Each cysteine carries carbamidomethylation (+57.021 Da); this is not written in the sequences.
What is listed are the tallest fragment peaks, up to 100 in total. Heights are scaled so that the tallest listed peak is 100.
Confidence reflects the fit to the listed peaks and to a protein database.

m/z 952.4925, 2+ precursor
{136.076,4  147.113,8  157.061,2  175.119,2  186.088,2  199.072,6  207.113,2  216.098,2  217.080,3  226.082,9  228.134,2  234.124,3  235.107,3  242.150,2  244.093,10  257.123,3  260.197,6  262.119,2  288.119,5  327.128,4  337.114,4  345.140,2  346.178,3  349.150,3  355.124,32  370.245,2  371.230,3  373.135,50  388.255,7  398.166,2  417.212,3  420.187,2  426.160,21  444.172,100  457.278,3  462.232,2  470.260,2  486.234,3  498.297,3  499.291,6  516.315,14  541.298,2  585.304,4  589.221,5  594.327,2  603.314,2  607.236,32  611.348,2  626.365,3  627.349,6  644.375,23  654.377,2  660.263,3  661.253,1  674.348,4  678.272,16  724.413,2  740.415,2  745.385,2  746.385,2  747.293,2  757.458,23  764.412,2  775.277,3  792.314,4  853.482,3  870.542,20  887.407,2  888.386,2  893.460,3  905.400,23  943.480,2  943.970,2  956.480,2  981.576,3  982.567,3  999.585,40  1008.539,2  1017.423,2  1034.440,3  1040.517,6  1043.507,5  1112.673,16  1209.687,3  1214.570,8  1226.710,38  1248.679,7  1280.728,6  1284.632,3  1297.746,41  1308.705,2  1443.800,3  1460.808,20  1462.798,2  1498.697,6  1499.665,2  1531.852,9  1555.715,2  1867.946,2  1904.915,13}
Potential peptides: {"[Formyl]-QSEAYANIELLQQQIK": "90%"}
PTMs: formylation on the N-terminus | Bond coverage: 15 of 15 | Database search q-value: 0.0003
Peak labels: {"136.076": "Imm-Y", "147.113": "y_1", "157.061": "b_1", "186.088": "internal AN", "199.072": "internal SE-H2O", "207.113": "internal AY-CO", "216.098": "a_2", "217.080": "internal SE", "226.082": "b_2-H2O", "228.134": "internal NI", "235.107": "internal AY", "242.150": "internal LQ", "244.093": "b_2", "257.123": "internal QQ", "260.197": "y_2", "288.119": "internal SEA", "345.140": "a_3", "349.150": "internal YAN", "355.124": "b_3-H2O", "370.245": "y_3-H2O", "371.230": "y_3-NH3", "373.135": "b_3", "388.255": "y_3", "420.187": "internal AYAN", "426.160": "b_4-H2O", "444.172": "b_4", "462.232": "internal YANI", "470.260": "internal NIEL", "499.291": "y_4-NH3", "516.315": "y_4", "589.221": "b_5-H2O", "607.236": "b_5", "627.349": "y_5-NH3", "644.375": "y_5", "660.263": "b_6-H2O", "661.253": "b_6-NH3", "678.272": "b_6", "757.458": "y_6", "792.314": "b_7", "870.542": "y_7", "905.400": "b_8", "943.480": "precursor-H2O^2+", "943.970": "precursor-NH3^2+", "981.576": "y_8-H2O", "999.585": "y_8", "1017.423": "b_9-NH3", "1034.440": "b_9", "1112.673": "y_9", "1209.687": "y_10-NH3", "1226.710": "y_10", "1280.728": "y_11-NH3", "1297.746": "y_11", "1460.808": "y_12", "1531.852": "y_13"}

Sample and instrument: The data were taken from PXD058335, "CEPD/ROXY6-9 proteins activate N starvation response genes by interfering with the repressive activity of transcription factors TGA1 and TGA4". Species of origin: Arabidopsis thaliana. Conditions of this sample: strain: Col-0; material: root; treatment: biotin 150 µM, 1 h; extract: streptavidin pull-down of biotinylated proteins. Digestion was done with trypsin. The spectra were recorded on Q Exactive HF. Where isotope peaks gave a fragment's charge, it was converted to its singly charged m/z.